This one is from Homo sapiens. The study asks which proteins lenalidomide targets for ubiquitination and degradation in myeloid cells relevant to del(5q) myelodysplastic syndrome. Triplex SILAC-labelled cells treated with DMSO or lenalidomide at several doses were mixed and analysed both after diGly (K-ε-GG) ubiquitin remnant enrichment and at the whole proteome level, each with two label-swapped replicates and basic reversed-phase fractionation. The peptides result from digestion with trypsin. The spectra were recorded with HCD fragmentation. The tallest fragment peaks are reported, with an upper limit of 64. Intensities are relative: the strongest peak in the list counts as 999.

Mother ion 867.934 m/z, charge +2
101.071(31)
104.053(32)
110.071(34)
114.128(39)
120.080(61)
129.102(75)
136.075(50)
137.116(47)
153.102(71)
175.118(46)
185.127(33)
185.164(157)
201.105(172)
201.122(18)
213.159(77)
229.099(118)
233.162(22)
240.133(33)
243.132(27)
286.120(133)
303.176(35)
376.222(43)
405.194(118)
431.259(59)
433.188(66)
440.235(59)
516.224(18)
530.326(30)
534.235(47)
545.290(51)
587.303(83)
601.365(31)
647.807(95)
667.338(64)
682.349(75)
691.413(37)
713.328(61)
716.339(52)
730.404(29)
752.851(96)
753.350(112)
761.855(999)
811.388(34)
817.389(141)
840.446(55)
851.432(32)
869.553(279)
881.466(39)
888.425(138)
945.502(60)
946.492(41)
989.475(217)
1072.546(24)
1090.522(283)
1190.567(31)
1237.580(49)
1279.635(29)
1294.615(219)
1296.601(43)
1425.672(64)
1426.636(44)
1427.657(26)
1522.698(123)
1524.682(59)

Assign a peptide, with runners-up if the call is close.
LVPMGFTTATEFHQR
Posterior probability: 0.99

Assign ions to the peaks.
101.071 -> imm Q, 104.053 -> imm M, 110.071 -> imm H, 120.080 -> imm F, 175.118 -> y1, 185.164 -> a2, 201.105 -> int(PM-CO), 213.159 -> b2, 229.099 -> int(PM), 286.120 -> int(PMG), 303.176 -> y2, 433.188 -> int(PMGF), 440.235 -> y3, 534.235 -> int(PMGFT), 587.303 -> y4, 647.807 -> y11++, 713.328 -> y12++, 716.339 -> y5, 752.851 -> y13-H2O++, 753.350 -> y13-NH3++, 761.855 -> y13++, 811.388 -> y14++, 817.389 -> y6, 888.425 -> y7, 989.475 -> y8, 1090.522 -> y9, 1237.580 -> y10, 1294.615 -> y11, 1522.698 -> y13

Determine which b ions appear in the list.
b2.

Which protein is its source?
DNA repair protein RAD51 homolog 1 (RAD51, Q06609), residues 81 to 95.

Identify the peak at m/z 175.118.
m/z 175.118 is y1: the last residue (R), charge 1+.

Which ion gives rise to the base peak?
You are looking at y13++ at m/z 761.855, which corresponds to the last 13 residues (PMGFTTATEFHQR), charge 2+.